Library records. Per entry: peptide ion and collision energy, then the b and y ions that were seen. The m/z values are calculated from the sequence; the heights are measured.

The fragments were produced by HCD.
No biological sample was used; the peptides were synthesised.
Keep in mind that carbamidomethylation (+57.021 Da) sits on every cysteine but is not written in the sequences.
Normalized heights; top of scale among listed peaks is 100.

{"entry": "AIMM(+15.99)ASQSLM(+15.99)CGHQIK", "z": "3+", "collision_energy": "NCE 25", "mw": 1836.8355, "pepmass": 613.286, "mass_to_charge": [147.113,185.128,316.169,388.255,445.205,463.204,534.241,545.263,609.292,652.808,688.326,742.366,761.844,827.364,889.402], "int": [3,19,4,1,1,4,2,2,1,17,32,4,42,100,3], "assignment": ["y1","b2","b3","y3","y7^2+","b4","b5","y9^2+","y10^2+","y11^2+","y12^2+","y6","y13^2+","y14^2+","y7"]}

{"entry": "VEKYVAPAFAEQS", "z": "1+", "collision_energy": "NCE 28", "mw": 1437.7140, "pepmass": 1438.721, "mass_to_charge": [229.118,234.108,357.213,363.151,434.188,520.277,581.257,619.345,690.382,749.346,787.435,820.384,858.472,919.452,1005.540,1076.578,1082.515,1205.620,1210.610,1333.679], "int": [1,2,4,1,2,9,4,9,24,100,5,42,9,3,19,14,4,11,7,12], "assignment": ["b2","y2","b3","y3","y4","b4","y5","b5","b6","y7","b7","y8","b8","y9","b9","b10","y10","b11","y11","b12"]}

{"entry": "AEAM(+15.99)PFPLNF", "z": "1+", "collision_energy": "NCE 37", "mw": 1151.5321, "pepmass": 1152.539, "mass_to_charge": [166.086,201.087,272.124,280.129,393.213,419.159,490.266,637.334,663.281,734.387], "int": [5,51,100,39,6,28,38,6,2,2], "assignment": ["y1","b2","b3","y2","y3","b4","y4","y5","b6","y6"]}

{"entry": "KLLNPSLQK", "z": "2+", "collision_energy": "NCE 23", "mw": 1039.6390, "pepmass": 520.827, "mass_to_charge": [147.113,242.186,275.171,355.270,388.255,447.774,456.779,469.313,572.340,653.398,686.383,766.482,799.467,894.541,912.551], "int": [29,17,7,13,4,4,5,13,61,9,44,33,100,40,85], "assignment": ["y1","b2","y2","b3","y3","b8^2+","y8^2+","b4","y5","b6","y6","b7","y7","b8","y8"]}

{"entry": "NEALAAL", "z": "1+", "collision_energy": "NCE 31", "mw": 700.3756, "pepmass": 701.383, "mass_to_charge": [203.139,244.093,274.176,315.130,428.214,499.251,570.288], "int": [7,67,3,100,20,13,6], "assignment": ["y2","b2","y3","b3","b4","b5","b6"]}

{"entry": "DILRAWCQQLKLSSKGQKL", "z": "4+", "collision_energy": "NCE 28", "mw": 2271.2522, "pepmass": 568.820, "mass_to_charge": [132.102,229.118,260.197,330.706,378.214,445.277,458.229,494.811,498.303,506.620,522.258,551.353,568.647,573.372,586.287,615.382,644.360,660.404,671.695,679.412,682.054,714.393,719.749,747.436,755.420,759.427,850.451,860.520,915.451], "int": [14,19,4,2,1,10,5,6,4,2,1,11,53,4,2,9,15,2,1,10,100,16,1,4,7,7,1,2,2], "assignment": ["y1","b2","y2","y6^2+","b6^2+","y4","b7^2+","y9^2+","b4","y13^3+","b8^2+","y10^2+","y14^3+","y5","b9^2+","y11^2+","y16^3+","y6","b17^3+","y12^2+","y17^3+","b18^3+","y18^3+","y7","b6","y13^2+","b14^2+","y8","b7"]}